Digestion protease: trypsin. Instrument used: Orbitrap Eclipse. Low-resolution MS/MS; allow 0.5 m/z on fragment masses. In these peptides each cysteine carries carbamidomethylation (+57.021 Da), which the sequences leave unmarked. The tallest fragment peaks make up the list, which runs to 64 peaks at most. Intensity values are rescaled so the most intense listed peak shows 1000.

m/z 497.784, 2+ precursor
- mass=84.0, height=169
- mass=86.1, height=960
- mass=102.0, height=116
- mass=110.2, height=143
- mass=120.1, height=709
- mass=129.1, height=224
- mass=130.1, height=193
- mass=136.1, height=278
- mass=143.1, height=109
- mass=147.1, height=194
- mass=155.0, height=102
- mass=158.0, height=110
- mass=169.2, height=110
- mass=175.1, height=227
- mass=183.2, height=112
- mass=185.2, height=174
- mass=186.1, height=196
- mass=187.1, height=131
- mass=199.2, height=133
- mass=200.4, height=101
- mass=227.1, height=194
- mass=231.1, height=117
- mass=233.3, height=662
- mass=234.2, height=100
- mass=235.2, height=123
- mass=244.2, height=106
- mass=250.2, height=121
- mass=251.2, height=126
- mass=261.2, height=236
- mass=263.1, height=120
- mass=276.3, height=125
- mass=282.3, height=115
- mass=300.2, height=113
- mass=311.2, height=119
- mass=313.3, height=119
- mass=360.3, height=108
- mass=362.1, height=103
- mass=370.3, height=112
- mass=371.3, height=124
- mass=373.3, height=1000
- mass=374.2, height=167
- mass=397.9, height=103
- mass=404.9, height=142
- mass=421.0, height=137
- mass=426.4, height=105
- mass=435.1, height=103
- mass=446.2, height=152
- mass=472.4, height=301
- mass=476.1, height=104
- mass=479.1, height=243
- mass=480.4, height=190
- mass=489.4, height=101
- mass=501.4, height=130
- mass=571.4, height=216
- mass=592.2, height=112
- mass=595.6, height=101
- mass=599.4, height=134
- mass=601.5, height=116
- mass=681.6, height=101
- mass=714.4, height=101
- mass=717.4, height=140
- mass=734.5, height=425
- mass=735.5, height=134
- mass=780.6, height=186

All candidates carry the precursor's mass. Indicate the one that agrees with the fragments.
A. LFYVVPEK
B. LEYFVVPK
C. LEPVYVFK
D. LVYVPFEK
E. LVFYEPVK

Candidate A: LFYVVPEK. Matched b and y ions by option: 7 for A, 2 for B, 1 for C, 2 for D and 3 for E.

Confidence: 0.99
Labelled peaks:
120.1  immonium F
129.1  y1-H2O
136.1  immonium Y
147.1  y1
233.3  a2
261.2  b2
276.3  y2
373.3  y3
374.2  y3 isotope
472.4  y4
571.4  y5
717.4  y6-NH3
734.5  y6
735.5  y6 isotope